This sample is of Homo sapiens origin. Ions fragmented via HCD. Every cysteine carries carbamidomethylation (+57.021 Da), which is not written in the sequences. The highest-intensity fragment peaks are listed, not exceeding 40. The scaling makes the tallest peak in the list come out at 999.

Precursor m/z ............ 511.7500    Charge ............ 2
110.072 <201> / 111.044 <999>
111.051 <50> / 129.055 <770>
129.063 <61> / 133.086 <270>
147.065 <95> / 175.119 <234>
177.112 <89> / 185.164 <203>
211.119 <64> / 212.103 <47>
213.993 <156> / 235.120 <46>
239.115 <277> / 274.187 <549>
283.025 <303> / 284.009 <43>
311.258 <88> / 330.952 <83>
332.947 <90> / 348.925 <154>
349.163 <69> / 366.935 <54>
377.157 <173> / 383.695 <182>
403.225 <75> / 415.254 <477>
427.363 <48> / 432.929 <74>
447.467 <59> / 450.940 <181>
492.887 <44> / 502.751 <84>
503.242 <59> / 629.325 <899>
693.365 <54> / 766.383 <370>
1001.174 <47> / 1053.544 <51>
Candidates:
1. QQHPEEVR [0.90]
PTMs: none
Elemental formula: C42H67N15O15
Monoisotopic mass: 1021.4941 Da
Mass error: -8.5 ppm
Explained intensity: 39%
Cleavages seen: 5 of 7
Source protein: Dipeptidyl peptidase 3 (DPP3, Q9NY33)
Protein positions: 134-141
Order taken from the database: P4-E5
Peak identities:
y1: 175.119
y2: 274.187
y3: 403.225
y5: 629.325
y6: 766.383
y6^2+: 383.695
b2-H2O: 239.115
b3-NH3: 377.157
p-H2O^2+: 502.751
p-NH3^2+: 503.242
immonium H: 110.072